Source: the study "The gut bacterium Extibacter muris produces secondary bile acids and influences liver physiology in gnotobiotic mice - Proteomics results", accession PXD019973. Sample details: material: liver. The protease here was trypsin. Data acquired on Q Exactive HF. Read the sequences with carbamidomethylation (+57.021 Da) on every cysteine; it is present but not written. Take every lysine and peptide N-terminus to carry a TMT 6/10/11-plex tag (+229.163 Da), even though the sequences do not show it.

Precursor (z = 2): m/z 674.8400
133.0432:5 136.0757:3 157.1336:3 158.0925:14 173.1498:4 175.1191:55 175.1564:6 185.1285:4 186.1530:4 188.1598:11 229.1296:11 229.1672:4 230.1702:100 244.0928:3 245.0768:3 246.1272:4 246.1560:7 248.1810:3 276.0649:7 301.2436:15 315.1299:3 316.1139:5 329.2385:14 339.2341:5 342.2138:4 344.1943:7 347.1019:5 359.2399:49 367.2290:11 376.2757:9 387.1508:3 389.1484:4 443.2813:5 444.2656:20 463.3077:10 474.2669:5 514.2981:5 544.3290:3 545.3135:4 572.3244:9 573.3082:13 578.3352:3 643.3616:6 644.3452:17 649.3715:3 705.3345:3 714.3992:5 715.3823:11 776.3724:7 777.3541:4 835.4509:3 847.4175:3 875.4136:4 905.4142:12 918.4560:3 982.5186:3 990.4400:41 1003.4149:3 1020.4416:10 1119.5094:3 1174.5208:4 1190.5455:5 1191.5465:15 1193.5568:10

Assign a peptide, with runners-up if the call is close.
VN(deam)EAACDIAR - high

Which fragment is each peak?
m/z 133.04: imm(C(cam))
m/z 157.13: IA-CO internal
m/z 158.09: y1-NH3
m/z 175.12: y1
m/z 185.13: IA internal
m/z 229.13: y2-NH3
m/z 230.17: whole tag
m/z 245.08: N(deam)E internal
m/z 246.16: y2
m/z 276.06: CD internal
m/z 301.24: a1
m/z 316.11: N(deam)EA internal
m/z 329.24: b1
m/z 342.21: y3-NH3
m/z 347.10: ACD internal
m/z 359.24: y3
m/z 387.15: N(deam)EAA internal
m/z 389.15: CDI internal
m/z 444.27: b2
m/z 474.27: y4
m/z 545.31: a3
m/z 573.31: b3
m/z 644.35: b4
m/z 705.33: y6
m/z 715.38: b5
m/z 776.37: y7
m/z 847.42: a6
m/z 875.41: b6
m/z 905.41: y8
m/z 990.44: b7
m/z 1003.41: y9-NH3
m/z 1020.44: y9

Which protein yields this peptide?
Betaine--homocysteine S-methyltransferase 1 (Bhmt, O35490), residues 99 to 108; the same sequence is also encoded elsewhere (other genes: 1).

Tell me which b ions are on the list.
b1, b2, b3, b4, b5, b6 and b7.

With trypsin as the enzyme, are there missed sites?
No.